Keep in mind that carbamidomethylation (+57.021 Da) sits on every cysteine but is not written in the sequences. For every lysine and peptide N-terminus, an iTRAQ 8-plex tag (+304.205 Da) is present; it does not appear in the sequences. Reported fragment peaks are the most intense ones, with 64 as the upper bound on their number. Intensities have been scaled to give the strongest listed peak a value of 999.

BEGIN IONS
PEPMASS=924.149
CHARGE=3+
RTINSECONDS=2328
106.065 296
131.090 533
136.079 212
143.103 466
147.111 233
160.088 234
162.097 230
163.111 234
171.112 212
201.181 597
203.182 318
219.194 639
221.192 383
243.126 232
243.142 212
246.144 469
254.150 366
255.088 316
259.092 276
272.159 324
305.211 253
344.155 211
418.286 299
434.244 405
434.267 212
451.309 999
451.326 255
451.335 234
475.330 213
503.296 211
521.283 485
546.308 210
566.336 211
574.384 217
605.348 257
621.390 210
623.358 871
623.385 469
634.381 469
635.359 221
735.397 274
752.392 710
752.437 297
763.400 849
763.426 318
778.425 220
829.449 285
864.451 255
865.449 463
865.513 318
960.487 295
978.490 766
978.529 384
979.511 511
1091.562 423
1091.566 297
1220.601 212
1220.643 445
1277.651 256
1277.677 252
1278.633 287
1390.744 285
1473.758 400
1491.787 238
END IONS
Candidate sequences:
- ESLETNLEGLTVDEALEGN(deam)K	50%
- ESLETNLEGLTVDEAIEGN(deam)K	50%
Fragment matches for the first candidate: {"254.150": "GLT-H2O internal", "272.159": "GLT internal", "305.211": "intact tag", "451.326": "y1", "521.283": "b2", "566.336": "y2", "623.358": "y3", "634.381": "b3", "735.397": "y4-NH3", "763.426": "b4", "864.451": "b5", "960.487": "b6-H2O", "978.490": "b6", "1220.643": "b8", "1277.651": "b9", "1390.744": "b10", "1473.758": "b11-H2O", "1491.787": "b11"}

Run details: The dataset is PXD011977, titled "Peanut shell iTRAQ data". The analysed material came from Arachis hypogaea. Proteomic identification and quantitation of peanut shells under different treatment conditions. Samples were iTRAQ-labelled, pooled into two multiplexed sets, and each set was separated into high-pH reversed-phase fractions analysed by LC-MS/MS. The sample: run type: fraction series; material: shell; extract: high-pH reversed-phase peptide fraction; itraq channels: mixed treatment conditions. Protease for the digest: trypsin. The data come from TripleTOF 5600.